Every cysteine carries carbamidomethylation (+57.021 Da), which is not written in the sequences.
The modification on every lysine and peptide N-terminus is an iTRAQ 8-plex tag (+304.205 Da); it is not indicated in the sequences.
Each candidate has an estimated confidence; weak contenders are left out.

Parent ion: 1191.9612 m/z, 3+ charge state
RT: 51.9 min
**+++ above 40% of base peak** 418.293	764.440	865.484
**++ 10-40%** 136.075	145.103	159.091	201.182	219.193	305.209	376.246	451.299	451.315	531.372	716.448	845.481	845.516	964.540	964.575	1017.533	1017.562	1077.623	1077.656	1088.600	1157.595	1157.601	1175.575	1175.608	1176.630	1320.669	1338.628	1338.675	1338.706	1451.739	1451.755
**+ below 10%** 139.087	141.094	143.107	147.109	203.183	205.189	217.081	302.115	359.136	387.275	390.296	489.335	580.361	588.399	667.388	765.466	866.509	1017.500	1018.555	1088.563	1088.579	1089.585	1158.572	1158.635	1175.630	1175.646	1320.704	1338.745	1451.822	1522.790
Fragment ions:
y1+: 451.315
y2+: 580.361
y3+: 667.388
y4+: 764.440
y5+: 865.484
y6+: 964.575
y7+: 1077.656
b1+: 418.293
b2+: 531.372
b3+: 588.399
b4+: 716.448
b5+: 845.516
b7+: 1017.562
b8+: 1088.579
b9+: 1175.630
b10+: 1338.675
b11+: 1451.755
b12+: 1522.790
y16-H2O++: 1017.533
b9-H2O+: 1157.601
b9-NH3+: 1158.572
b10-H2O+: 1320.669
a1+: 390.296
SE internal: 217.081
WDG internal: 359.136
imm. Y: 136.075
imm. W: 159.091
tag ion: 305.209
b8+ isotope: 1089.585
Match: ILGQEGDASYLASEISTWDGVIVTPSEK, 0.99
Modified residues: only the fixed ones | Calculated mass: 3572.8711 Da | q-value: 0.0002 | Protein match: DZF domain-containing protein (ILF2, A0ABI7WRK6) | Organism: Felis catus | Observed mass: 3572.862 Da

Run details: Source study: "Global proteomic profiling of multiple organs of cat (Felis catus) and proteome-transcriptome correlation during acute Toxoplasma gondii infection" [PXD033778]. The material is from Felis catus. The protease used was trypsin. MS instrument: TripleTOF 5600.